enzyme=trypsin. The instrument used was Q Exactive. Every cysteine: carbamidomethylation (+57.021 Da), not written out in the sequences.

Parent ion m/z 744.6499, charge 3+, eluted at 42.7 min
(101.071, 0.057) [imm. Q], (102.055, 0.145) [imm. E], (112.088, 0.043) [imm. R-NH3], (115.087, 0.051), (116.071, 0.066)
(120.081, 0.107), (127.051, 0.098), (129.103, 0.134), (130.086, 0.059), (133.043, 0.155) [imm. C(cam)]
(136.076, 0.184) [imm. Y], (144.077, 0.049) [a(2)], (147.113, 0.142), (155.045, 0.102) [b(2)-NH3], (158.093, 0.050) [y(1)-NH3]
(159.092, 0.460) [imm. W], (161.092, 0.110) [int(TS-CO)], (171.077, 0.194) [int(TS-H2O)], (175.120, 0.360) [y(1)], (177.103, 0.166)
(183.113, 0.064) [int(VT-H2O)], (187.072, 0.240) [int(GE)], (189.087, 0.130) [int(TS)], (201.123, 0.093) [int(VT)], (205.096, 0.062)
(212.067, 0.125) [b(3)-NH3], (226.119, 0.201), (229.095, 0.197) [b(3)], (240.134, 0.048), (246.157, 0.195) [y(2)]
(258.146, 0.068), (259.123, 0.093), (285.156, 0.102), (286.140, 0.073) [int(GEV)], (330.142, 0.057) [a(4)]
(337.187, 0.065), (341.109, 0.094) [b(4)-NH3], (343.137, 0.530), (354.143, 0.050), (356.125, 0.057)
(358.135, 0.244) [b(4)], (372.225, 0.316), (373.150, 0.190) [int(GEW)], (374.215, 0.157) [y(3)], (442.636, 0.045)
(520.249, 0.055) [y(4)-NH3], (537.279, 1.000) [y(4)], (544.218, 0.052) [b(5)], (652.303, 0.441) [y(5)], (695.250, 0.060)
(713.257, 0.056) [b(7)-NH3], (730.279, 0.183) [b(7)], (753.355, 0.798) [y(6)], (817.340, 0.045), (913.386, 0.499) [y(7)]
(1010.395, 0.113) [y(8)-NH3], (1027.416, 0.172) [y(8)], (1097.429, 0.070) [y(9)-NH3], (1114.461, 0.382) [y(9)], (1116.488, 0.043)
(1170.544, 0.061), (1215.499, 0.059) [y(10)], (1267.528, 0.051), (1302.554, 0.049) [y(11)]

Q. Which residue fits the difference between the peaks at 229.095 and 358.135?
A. Here the gap is 129.040, a match for glutamate (E) with its residue mass of 129.043.

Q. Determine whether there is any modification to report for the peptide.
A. Nope.

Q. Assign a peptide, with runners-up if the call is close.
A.
1. NGGEWGEVTSTSNCTDYQAR (firm, 99%)

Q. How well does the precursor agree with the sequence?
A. Calculated m/z: 744.6468; error: +4.2 ppm.